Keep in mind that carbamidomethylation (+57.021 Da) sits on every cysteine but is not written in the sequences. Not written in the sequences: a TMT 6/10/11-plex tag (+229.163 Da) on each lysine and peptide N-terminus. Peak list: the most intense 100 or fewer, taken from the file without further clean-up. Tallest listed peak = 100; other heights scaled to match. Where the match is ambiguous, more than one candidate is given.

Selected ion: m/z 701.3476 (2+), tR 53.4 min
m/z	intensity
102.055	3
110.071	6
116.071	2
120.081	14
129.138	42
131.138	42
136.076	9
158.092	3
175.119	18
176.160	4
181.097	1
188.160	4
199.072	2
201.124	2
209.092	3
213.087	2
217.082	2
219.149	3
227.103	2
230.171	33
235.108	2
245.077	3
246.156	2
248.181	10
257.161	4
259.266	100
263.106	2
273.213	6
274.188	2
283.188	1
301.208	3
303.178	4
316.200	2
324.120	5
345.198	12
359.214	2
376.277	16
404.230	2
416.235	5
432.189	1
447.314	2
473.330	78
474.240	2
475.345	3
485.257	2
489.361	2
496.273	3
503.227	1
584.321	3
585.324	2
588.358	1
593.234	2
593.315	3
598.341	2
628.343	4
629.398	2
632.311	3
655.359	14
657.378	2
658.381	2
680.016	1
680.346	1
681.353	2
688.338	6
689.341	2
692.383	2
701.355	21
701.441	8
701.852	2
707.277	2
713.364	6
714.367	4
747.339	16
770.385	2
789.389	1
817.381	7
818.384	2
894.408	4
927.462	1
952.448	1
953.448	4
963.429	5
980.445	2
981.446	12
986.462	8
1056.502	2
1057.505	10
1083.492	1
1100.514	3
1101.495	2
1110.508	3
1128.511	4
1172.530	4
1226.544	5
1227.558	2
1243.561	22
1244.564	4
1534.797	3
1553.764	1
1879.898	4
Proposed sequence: ADSEDFSFVR 0.99
Mods: only the fixed ones
Precursor mass error: +2.2 ppm
Cleavages seen: 8 of 9
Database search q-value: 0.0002
Protein match: Cyclic-di-AMP phosphodiesterase PgpH (pgpH, P46344)
Protein positions: 155-164
Protein's organism: Bacillus subtilis
Stretches of unproven order: S3-E4
Fragment matches: E immonium = 102.055; F immonium = 120.081; tag reporter = 129.138; tag reporter = 131.138; y1-NH3 = 158.092; y1 = 175.119; intact tag = 230.171; y2-NH3 = 257.161; a1 = 273.213; y2 = 274.188; b1 = 301.208; y3-NH3 = 404.230; b2 = 416.235; b3-H2O = 485.257; b4 = 632.311; y5 = 655.359; b5 = 747.339; y6 = 770.385; b6 = 894.408; a7 = 953.448; b7-H2O = 963.429; b7 = 981.446; y8 = 986.462; a8 = 1100.514; y9 = 1101.495; b8-H2O = 1110.508; b8 = 1128.511
Looks chimeric with: DEVDEYFVR, 2+, precursor 700.85. Ions: b2 = 474.240; y4 = 584.321; b4 = 688.338; y5 = 713.364; b5 = 817.381; y7 = 927.462; b6 = 980.445; y8 = 1056.502

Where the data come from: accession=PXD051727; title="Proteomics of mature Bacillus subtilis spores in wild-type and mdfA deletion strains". Source organism: Bacillus subtilis PY79. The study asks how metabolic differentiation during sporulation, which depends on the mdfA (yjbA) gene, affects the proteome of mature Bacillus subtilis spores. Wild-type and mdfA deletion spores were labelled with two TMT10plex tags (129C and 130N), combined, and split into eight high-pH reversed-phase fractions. The sample: strain: PY79; material: mature spores; extract: high pH reversed-phase peptide fraction; fraction: 1. The protein sample was treated with trypsin for digestion. The spectra were recorded on Orbitrap Fusion.